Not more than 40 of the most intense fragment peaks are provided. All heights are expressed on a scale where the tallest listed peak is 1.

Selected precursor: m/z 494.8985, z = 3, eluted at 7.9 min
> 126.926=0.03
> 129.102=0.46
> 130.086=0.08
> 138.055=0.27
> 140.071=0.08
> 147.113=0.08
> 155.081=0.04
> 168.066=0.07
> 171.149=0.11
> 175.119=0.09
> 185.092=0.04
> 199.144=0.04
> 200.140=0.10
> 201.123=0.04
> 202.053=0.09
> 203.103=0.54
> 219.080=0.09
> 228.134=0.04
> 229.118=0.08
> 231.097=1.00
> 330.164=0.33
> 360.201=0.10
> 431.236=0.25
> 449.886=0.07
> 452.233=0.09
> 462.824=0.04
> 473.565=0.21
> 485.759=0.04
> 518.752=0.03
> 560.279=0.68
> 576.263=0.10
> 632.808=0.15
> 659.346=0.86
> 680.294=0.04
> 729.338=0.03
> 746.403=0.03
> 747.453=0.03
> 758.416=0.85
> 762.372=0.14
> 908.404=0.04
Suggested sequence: AM[+15.9949]LDKEVM[+15.9949]EQEK
Conf.: 90%
Other possibilities: none
Modifications: oxidation on M2 and oxidation on M8; Bonds covered: 6 of 11; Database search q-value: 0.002; Protein match: Rootletin (CROCC, A0A2B4S4W2); Protein positions: 727-738; Neutral mass: 1481.674 Da; Order taken from the database: A1-M2, E6-V7, M8-E11
Peak assignments: y1-H2O 129.102, precursor-CH4SO+++ 473.565, y10++ 632.808, y9++ 576.263, b2 219.080, y1 147.113, y1-NH3 130.086, b2-CH4SO 155.081, y5 680.294, y7 908.404, y8++ 518.752

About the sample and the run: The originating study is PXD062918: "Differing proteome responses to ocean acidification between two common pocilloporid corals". Material from Stylophora pistillata was analysed. The study asks how two pocilloporid corals, Stylophora pistillata and Pocillopora damicornis, adjust their proteomes to ocean acidification. Colonies were kept for about two months in seawater at control (~480 ppm), moderate (~940 ppm) or high (~2800 ppm) pCO2, and whole-body tissue was analysed by label-free quantitative proteomics with three or more replicates per species and treatment. Conditions of this sample: material: whole body tissue; treatment: seawater pCO2 ~940 ppm; time: 62 days; medium: seawater at 28 C; method: Q Exactive HF, label-free. Protease: trypsin. Note that fragmentation was by HCD.